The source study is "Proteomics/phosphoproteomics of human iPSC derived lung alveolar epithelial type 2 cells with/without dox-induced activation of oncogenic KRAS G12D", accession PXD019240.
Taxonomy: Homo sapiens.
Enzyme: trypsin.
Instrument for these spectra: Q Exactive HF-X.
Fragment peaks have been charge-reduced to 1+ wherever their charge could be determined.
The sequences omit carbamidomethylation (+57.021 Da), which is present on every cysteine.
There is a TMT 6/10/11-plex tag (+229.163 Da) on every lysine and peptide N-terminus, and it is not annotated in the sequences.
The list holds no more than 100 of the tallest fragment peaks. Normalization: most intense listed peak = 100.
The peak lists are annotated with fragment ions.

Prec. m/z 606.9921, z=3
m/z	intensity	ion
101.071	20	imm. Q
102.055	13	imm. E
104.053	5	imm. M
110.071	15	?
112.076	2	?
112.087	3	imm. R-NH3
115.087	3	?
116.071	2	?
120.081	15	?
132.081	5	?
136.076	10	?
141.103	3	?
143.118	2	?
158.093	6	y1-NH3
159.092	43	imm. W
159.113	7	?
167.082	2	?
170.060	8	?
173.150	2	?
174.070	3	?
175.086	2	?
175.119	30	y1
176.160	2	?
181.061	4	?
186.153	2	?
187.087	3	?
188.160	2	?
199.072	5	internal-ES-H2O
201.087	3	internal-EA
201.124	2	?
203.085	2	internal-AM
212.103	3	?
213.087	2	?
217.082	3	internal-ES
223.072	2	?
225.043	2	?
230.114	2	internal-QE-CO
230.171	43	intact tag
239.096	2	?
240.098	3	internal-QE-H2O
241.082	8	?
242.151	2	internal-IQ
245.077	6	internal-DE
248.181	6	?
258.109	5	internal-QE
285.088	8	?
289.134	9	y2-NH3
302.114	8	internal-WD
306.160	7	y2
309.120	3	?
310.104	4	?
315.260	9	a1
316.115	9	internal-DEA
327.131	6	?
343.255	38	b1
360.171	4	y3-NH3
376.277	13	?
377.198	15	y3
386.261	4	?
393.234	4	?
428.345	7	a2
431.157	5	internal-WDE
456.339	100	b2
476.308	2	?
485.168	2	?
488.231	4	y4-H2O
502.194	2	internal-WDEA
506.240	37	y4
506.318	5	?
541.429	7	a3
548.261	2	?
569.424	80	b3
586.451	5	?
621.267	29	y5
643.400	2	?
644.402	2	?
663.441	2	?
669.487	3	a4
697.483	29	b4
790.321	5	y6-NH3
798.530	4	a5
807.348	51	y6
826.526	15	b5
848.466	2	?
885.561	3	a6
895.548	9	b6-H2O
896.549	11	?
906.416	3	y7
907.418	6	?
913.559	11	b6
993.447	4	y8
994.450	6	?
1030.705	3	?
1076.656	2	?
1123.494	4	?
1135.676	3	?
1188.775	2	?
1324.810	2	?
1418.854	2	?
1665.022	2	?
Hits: {"LLIQESVWDEAMR": "99%"}
Modified residues: only the fixed ones
Precursor error: -0.2 ppm
Share of listed intensity explained: 76%
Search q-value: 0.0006
Order not fixed by the main ion series: none